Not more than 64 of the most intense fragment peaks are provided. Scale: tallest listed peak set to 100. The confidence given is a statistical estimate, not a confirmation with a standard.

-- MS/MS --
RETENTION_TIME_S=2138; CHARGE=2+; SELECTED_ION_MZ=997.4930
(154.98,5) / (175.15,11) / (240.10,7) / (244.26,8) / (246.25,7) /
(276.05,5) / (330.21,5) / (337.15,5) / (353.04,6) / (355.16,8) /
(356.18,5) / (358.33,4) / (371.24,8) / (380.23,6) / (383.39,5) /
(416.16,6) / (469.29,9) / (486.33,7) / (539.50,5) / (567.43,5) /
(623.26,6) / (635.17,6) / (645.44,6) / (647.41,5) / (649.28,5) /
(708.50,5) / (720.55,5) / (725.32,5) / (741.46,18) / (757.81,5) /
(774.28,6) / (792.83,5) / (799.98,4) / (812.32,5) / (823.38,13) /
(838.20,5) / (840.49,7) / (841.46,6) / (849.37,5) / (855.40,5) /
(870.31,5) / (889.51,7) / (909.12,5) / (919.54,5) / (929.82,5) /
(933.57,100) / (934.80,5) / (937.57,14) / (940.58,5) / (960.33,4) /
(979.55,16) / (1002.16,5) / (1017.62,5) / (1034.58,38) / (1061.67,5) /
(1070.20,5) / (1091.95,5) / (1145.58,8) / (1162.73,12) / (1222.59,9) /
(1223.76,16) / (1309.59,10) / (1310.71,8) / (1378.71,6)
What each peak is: 175.15 is y1 +R, 486.33 is y4 +PTL, 741.46 is y7 +PGT, 840.49 is y8 +V, 937.57 is y9 +P, 1034.58 is y10 +P, 1162.73 is y11 +Q, 1378.71 is y13 +SE, 933.57 is y17^2+, 244.26 is b2 +KD, 358.33 is b3 +N, 960.33 is b8, 371.24 is y3-H2O, 919.54 is y9-H2O, 1017.62 is y10-NH3, 1145.58 is y11-NH3, 330.21 is a3
Proposed peptide: KDNEESEQPPVPGTPTLR
Probability correct: 99%
PTMs: none
Monoisotopic mass: 1992.9752 Da
Mass error: -1.9 ppm
Share of listed intensity explained: 47%
Cleavages seen: 11 of 17
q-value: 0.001
Protein match: ATP-binding cassette sub-family C member 4 (ABCC4, O15439)
Position in protein: 633-650
Species: Homo sapiens
Neutral mass: 1992.971 Da

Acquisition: The sample was prepared from Homo sapiens. Proteins were proteolysed with trypsin. The measurements used Q Exactive HF as the mass spectrometer and HCD for fragmentation. Fragment masses are of low resolution, good to about 0.5 m/z.